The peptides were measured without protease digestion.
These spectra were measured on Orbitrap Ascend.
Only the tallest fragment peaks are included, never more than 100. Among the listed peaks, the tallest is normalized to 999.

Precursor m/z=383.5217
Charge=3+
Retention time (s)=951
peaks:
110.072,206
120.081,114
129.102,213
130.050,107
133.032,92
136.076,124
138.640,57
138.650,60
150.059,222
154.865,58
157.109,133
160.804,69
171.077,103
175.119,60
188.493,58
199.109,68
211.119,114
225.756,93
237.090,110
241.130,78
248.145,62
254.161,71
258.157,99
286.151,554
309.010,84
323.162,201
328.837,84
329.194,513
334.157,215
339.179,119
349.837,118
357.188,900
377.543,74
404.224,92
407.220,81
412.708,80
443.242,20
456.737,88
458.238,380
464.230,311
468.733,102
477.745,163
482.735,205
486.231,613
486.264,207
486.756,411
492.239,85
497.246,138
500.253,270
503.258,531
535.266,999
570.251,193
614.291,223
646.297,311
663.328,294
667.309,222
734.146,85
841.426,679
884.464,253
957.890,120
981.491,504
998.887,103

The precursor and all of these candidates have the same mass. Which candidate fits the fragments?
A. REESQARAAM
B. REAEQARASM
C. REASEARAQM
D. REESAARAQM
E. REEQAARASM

REAEQARASM, labeled B.

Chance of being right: 99%
Identified fragments:
ion	m/z
y1	150.059
y2	237.090
a2	258.157
b2	286.151
y6-H2O++	323.162
a3	329.194
b3-H2O	339.179
b3	357.188
b7-NH3++	412.708
b8++	456.737
a4	458.238
y4	464.230
b4	486.231
b9++	500.253
y5	535.266
b5	614.291
y6-NH3	646.297
y6	663.328
b7	841.426
b9-H2O	981.491